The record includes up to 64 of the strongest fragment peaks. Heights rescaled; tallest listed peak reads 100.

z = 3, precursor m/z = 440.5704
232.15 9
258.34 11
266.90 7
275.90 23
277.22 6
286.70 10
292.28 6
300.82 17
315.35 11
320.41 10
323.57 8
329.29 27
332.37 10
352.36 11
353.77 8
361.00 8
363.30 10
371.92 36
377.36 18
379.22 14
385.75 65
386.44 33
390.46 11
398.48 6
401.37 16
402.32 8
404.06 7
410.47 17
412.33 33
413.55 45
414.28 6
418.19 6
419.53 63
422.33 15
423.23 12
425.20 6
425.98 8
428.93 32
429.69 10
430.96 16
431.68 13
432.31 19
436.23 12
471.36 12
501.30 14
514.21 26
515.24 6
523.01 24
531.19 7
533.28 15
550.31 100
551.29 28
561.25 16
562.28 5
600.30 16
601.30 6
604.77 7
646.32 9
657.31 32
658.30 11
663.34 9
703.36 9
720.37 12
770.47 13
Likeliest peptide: M(ox)KPQVGINGFGR [98%]
Modified residues: oxidation on M1; Precursor mass error: +5.9 ppm; Intensity explained: 41%; Cleavages seen: 8 of 11; Precursor neutral mass: 1318.689 Da; Order not shown by the fragments: M1-K2, P3-Q4, G11-R12
Peak assignments:
232.15 9 y2
258.34 11 unassigned
266.90 7 unassigned
275.90 23 unassigned
277.22 6 unassigned
286.70 10 unassigned
292.28 6 unassigned
300.82 17 b5++
315.35 11 unassigned
320.41 10 unassigned
323.57 8 unassigned
329.29 27 b6++
332.37 10 y6++
352.36 11 unassigned
353.77 8 unassigned
361.00 8 unassigned
363.30 10 unassigned
371.92 36 unassigned
377.36 18 unassigned
379.22 14 y3
385.75 65 b7++
386.44 33 unassigned
390.46 11 unassigned
398.48 6 unassigned
401.37 16 unassigned
402.32 8 unassigned
404.06 7 unassigned
410.47 17 y8++
412.33 33 unassigned
413.55 45 unassigned
414.28 6 unassigned
418.19 6 y4-H2O
419.53 63 unassigned
422.33 15 unassigned
423.23 12 unassigned
425.20 6 unassigned
425.98 8 unassigned
428.93 32 unassigned
429.69 10 unassigned
430.96 16 unassigned
431.68 13 unassigned
432.31 19 unassigned
436.23 12 y4
471.36 12 b9++
501.30 14 b4
514.21 26 unassigned
515.24 6 unassigned
523.01 24 y10++
531.19 7 unassigned
533.28 15 unassigned
550.31 100 y5
551.29 28 y5 isotope
561.25 16 unassigned
562.28 5 unassigned
600.30 16 b5
601.30 6 b5 isotope
604.77 7 unassigned
646.32 9 unassigned
657.31 32 b6
658.30 11 b6 isotope
663.34 9 y6
703.36 9 unassigned
720.37 12 y7
770.47 13 b7

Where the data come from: Whole adult equine tapeworms (Anoplocephala perfoliata) were homogenised and the soluble cytosolic (somatic) proteome was analysed by GeLC-MS/MS to characterise and localise glutathione transferases (GSTs), including those not purified by GSH affinity columns. Three biological replicates (pools of 10 worms) were resolved on 1D SDS-PAGE, and lanes were cut into 10 bands. Enzyme used for proteolysis: trypsin. The mass spectrometer was Orbitrap Fusion. Fragments were measured at unit resolution, so match them within 0.5 m/z.